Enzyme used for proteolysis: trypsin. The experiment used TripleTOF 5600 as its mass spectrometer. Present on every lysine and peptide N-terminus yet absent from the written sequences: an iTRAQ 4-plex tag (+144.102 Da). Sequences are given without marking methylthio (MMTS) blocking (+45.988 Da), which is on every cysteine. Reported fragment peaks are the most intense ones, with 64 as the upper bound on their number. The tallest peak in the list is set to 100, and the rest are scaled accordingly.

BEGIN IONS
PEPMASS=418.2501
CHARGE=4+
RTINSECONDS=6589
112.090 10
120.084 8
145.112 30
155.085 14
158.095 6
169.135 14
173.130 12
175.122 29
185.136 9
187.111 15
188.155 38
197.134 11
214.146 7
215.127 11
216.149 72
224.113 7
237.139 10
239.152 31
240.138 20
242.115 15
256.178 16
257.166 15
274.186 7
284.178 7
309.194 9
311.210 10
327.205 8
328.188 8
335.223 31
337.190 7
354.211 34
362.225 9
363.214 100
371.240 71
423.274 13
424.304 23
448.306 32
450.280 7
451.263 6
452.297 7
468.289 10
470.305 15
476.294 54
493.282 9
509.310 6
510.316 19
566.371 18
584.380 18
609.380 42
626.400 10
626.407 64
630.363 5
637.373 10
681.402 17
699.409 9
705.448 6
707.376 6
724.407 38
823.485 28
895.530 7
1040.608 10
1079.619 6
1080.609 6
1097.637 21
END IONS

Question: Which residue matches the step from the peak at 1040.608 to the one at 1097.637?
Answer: Observed difference: 57.029. Matching residue: glycine (G). Residue mass: 57.021.

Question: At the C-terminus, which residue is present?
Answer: The residue is arginine (R).

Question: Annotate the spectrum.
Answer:
- 175.122: y1
- 274.186: y2
- 371.240: y3
- 626.407: y5
- 1040.608: y9
- 1097.637: y10
- 216.149: b1
- 363.214: b2
- 476.294: b3
- 630.363: b5
- 158.095: y1-NH3
- 257.166: y2-NH3
- 354.211: y3-NH3
- 510.316: y4-NH3
- 609.380: y5-NH3
- 724.407: y6-NH3
- 823.485: y7-NH3
- 468.289: y8-H2O 2+
- 1079.619: y10-H2O
- 1080.609: y10-NH3
- 188.155: a1
- 335.223: a2
- 448.306: a3
- 328.188: LVD internal
- 452.297: VRPV internal

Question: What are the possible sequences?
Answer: AFLPGSLVDVRPVR (0.99)

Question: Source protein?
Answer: 30S ribosomal protein S1 (DN052_02460, A0A2W1K5E4), residues 138 to 151 (other genes whose proteins hold it: 1).

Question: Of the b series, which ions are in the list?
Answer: b1, b2, b3 and b5.